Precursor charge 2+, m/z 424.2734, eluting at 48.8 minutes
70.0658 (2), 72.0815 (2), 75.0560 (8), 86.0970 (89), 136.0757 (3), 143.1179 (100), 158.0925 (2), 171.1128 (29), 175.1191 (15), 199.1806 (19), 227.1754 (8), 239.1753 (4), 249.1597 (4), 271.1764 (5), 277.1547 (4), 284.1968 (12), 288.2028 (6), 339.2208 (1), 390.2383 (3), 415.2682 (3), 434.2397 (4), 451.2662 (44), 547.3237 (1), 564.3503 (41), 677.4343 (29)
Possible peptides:
  GILLYLR (very strong, 99%)
Chemical formula: C41H70N10O9; Calculated monoisotopic mass: 846.5327 Da; Precursor mass error: -0.6 ppm; Intensity explained: 97%; Bonds covered: 5 of 6; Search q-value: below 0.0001; Taxon: Cupriavidus necator; Order not shown by the fragments: G1-I2
Ion assignments: imm L/I at 86.0970, imm Y at 136.0757, a2 at 143.1179, y1-NH3 at 158.0925, b2 at 171.1128, y1 at 175.1191, int IL-CO at 199.1806, int IL at 227.1754, int LY-CO at 249.1597, y2-NH3 at 271.1764, int LY at 277.1547, b3 at 284.1968, y2 at 288.2028, y5^2+ at 339.2208, int LLY at 390.2383, precursor-H2O^2+ at 415.2682, y3-NH3 at 434.2397, y3 at 451.2662, y4-NH3 at 547.3237, y4 at 564.3503, y5 at 677.4343

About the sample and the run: The sample was taken from Cupriavidus necator H16. Enzyme used for proteolysis: trypsin. Run on Q Exactive HF, fragmented with HCD.